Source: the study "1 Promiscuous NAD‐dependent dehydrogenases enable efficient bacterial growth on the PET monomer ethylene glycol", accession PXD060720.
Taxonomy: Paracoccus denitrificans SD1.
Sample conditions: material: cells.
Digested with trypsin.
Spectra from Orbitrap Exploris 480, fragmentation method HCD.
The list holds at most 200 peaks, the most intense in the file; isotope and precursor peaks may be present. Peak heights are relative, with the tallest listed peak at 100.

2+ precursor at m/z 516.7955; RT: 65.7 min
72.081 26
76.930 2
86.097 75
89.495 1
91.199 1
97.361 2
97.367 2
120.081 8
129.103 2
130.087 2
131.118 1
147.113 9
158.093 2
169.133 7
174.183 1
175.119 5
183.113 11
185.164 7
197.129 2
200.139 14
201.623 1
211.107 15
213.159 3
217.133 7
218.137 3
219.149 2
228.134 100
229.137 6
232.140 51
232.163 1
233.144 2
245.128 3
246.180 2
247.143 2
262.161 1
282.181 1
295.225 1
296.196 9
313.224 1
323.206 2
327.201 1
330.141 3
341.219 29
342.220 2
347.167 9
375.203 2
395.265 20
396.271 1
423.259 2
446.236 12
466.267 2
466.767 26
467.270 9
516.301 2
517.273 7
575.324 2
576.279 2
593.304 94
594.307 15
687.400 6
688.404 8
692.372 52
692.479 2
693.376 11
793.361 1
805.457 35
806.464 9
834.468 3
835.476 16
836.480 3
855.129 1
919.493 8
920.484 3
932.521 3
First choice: LNLVFVDGR, 99%
Modifications: none
Elemental formula: C47H77N13O13
Precursor error: +0.1 ppm
Matched intensity: 76%
Bond coverage: 8 of 8
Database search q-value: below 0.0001
Source protein: SufBD protein (Pden_3967, A1B939)
Protein's organism: Paracoccus denitrificans
Annotated peaks: b2 228.134; y5 593.304; Imm-L/I 86.097; y6 692.372; y2 232.140; y7 805.457; b3 341.219; Imm-V 72.081; y5 13C 594.307; b2-NH3 211.107; a2 200.139; y4 446.236; y6 13C 693.376; y3 347.167; y7 13C 806.464; Imm-F 120.081; y8 919.493; internal-LV-CO 185.164; b2 13C 229.137; y1 175.119; internal-LV 213.159; y3-NH3 330.141; internal-VF-CO 219.149; y2 13C 233.144; y1-NH3 158.093; b3 13C 342.220; internal-VF 247.143; b3-H2O 323.206; y5-NH3 576.279; b4-NH3 423.259; internal-NLV 327.201; a3 313.224